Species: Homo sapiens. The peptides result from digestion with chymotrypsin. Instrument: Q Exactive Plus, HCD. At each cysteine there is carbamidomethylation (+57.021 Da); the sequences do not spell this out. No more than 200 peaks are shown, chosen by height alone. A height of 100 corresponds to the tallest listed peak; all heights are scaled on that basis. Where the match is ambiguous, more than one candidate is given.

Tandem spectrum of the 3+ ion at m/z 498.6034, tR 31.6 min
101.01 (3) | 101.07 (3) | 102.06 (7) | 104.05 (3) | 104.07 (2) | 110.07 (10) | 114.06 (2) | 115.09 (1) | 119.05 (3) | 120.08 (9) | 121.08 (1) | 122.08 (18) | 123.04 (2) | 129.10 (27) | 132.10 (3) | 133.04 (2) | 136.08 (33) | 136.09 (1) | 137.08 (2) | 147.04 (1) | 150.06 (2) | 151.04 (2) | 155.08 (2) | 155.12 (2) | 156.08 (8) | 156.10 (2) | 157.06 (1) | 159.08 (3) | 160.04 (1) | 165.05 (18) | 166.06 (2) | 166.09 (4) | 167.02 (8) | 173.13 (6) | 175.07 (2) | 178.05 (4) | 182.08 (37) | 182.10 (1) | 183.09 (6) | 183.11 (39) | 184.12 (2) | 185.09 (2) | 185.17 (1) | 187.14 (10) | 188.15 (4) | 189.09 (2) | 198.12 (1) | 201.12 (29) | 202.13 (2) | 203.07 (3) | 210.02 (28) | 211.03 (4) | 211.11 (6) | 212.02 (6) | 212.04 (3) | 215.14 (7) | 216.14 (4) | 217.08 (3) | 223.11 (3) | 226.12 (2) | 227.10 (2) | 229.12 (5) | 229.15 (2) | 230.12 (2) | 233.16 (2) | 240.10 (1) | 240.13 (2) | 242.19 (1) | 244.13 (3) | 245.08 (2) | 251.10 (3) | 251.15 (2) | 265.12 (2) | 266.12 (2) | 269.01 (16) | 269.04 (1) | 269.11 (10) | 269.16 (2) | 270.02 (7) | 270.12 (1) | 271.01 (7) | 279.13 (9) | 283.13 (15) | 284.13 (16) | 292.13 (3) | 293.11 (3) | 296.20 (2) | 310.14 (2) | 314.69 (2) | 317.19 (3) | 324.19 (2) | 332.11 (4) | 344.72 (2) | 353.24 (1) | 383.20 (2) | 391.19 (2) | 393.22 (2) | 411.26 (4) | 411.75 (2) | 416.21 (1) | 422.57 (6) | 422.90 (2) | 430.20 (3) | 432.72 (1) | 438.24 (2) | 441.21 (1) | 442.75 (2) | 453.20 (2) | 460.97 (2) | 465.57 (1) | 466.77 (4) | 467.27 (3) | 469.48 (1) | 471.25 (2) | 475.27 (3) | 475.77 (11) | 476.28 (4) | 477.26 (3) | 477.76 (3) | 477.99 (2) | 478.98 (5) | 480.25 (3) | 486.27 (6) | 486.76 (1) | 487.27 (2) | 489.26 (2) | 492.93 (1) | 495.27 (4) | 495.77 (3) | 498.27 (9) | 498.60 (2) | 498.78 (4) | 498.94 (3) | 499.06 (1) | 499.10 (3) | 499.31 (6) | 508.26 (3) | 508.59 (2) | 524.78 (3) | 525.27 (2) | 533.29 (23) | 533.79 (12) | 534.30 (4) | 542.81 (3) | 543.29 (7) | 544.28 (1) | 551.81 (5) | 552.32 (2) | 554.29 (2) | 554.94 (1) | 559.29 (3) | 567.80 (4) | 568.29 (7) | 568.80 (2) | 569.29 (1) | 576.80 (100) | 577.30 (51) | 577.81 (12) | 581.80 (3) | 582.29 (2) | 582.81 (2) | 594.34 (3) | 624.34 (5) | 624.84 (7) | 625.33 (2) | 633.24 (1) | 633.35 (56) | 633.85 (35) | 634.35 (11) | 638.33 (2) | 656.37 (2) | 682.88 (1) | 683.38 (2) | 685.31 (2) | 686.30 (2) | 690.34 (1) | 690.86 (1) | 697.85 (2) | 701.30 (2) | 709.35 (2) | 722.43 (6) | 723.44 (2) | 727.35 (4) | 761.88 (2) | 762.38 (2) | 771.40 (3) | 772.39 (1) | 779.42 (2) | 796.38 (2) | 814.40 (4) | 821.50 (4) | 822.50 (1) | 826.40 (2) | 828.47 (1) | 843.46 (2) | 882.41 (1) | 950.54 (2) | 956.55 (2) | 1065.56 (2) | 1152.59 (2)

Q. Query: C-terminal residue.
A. It is tyrosine (Y).

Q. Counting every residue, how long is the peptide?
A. Number of residues: 12.

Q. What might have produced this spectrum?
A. EVLSDEVKRKQY (0.99)

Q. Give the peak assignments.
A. [(576.80, "y9²⁺"), (633.35, "y10²⁺"), (577.30, "y9²⁺ iso1"), (182.08, "y1"), (633.85, "y10²⁺ iso1"), (136.08, "imm. Y"), (201.12, "a2"), (533.29, "y8²⁺"), (577.81, "y9²⁺ iso2"), (533.79, "y8²⁺ iso1"), (475.77, "y7²⁺"), (634.35, "y10²⁺ iso2"), (102.06, "a1"), (568.29, "y9-NH3²⁺"), (624.84, "y10-NH3²⁺"), (211.11, "b2-H2O"), (422.57, "y10³⁺"), (722.43, "y5"), (624.34, "y10-H2O²⁺"), (229.12, "b2"), (466.77, "y7-H2O²⁺"), (332.11, "SDE internal"), (821.50, "y6"), (567.80, "y9-H2O²⁺"), (534.30, "y8²⁺ iso2"), (594.34, "y4"), (101.07, "imm. Q"), (203.07, "SD internal"), (293.11, "y2-NH3"), (524.78, "y8-NH3²⁺"), (217.08, "DE-CO internal"), (467.27, "y7-H2O²⁺ iso1"), (292.13, "y2-H2O"), (568.80, "y9-NH3²⁺ iso1"), (438.24, "y3"), (422.90, "y10³⁺ iso1"), (137.08, "imm. Y iso1"), (175.07, "SD-CO internal"), (310.14, "y2"), (324.19, "b3-H2O"), (245.08, "DE internal"), (202.13, "a2 iso1"), (723.44, "y5 iso1"), (683.38, "y11²⁺ iso1"), (525.27, "y8-NH3²⁺ iso1"), (950.54, "y7"), (822.50, "y6 iso1"), (492.93, "precursor-NH3³⁺"), (682.88, "y11²⁺")]